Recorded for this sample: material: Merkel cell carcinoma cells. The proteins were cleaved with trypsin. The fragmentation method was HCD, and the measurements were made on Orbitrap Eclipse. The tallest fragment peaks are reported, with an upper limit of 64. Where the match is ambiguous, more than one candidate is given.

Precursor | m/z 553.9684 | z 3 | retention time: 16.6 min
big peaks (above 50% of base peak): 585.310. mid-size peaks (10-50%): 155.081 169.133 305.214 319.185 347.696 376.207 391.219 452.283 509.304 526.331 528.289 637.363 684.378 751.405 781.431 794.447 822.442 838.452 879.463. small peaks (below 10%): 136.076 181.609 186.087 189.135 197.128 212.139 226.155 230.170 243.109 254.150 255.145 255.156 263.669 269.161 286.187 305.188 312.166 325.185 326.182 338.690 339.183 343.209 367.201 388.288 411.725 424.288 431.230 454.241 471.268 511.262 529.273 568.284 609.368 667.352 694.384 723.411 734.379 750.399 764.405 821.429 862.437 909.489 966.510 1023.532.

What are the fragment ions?
189.135 (y1); 286.187 (y2); 343.209 (y3); 471.268 (y4); 528.289 (y5); 585.310 (y6); 684.378 (y7); 781.431 (y8); 391.219 (y8++); 838.452 (y9); 909.489 (y10); 966.510 (y11); 1023.532 (y12); 452.283 (b1); 509.304 (b2); 637.363 (b3); 694.384 (b4); 751.405 (b5); 822.442 (b6); 879.463 (b7); 269.161 (y2-NH3); 326.182 (y3-NH3); 454.241 (y4-NH3); 511.262 (y5-NH3); 568.284 (y6-NH3); 667.352 (y7-NH3); 764.405 (y8-NH3); 821.429 (y9-NH3); 734.379 (b5-NH3); 862.437 (b7-NH3); 424.288 (a1); 609.368 (a3); 723.411 (a5); 794.447 (a6); 155.081 (int. GP); 169.133 (int. PV-CO); 186.087 (int. GQ); 197.128 (int. PV); 243.109 (int. GQG); 254.150 (int. GPV); 325.185 (int. AGPV); 305.214 (whole tag)

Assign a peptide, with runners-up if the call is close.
{"[TMTpro]-FGQGGAGPVGGQGPR[Methyl]": 0.90}

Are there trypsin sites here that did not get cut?
No, none.

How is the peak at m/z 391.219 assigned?
m/z 391.219 represents y8++, namely the last 8 residues (PVGGQGPR), charge 2+.

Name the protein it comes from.
Splicing factor, proline- and glutamine-rich (SFPQ, P23246), residues 667 to 681.

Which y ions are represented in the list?
y1, y2, y3, y4, y5, y6, y7, y8, y9, y10, y11 and y12.